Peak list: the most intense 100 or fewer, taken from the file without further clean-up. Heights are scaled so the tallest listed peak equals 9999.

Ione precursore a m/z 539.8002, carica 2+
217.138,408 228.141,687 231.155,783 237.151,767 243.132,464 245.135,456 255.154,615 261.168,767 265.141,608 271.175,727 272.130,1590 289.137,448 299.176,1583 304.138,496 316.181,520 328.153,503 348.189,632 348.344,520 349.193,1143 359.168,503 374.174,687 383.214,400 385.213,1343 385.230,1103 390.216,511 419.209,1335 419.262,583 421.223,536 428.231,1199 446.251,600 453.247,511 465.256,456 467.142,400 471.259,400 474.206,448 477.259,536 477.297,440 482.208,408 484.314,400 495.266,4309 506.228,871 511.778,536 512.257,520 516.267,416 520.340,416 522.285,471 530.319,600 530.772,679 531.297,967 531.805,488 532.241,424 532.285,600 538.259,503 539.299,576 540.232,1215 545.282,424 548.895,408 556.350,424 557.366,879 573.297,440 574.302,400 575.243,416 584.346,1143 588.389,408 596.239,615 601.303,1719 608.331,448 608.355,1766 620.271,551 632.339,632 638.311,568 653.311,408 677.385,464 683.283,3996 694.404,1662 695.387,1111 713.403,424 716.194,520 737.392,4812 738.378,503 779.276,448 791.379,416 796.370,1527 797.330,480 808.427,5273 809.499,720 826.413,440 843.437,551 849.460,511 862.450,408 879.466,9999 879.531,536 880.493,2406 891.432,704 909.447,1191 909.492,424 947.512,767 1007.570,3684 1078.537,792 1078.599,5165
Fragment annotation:
ion	m/z
y3+ +SNK	348.189
y4+ +F	495.266
y5+ +I	608.331
y6+ +E	737.392
y7+ +A	808.427
y8+ +A	879.466
y9+ +K	1007.570
b3+ +AKA	271.175
b5+ +AE	471.259
b6+ +I	584.346
y4-H2O+	477.259
y7-NH3+	791.379
y8-NH3+	862.450
b5-H2O+	453.247
b7-H2O+	713.403
a6+	556.350
prec-NH3++	531.297
prec+	1078.599
int. AAEI	385.213
Suggested sequence: AKAAEIFSNK 99%
Modifications: none | Calculated monoisotopic mass: 1077.5819 Da | Precursor error: +3.7 ppm | Matched intensity: 41% | Neutral mass: 1077.586 Da

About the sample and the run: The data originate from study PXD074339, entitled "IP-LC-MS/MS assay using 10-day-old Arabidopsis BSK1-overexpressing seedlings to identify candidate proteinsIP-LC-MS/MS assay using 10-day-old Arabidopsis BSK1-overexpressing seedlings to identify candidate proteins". Species: Arabidopsis thaliana. enzyme=trypsin. Instrument used: timsTOF Pro. Fragmentation used: CID.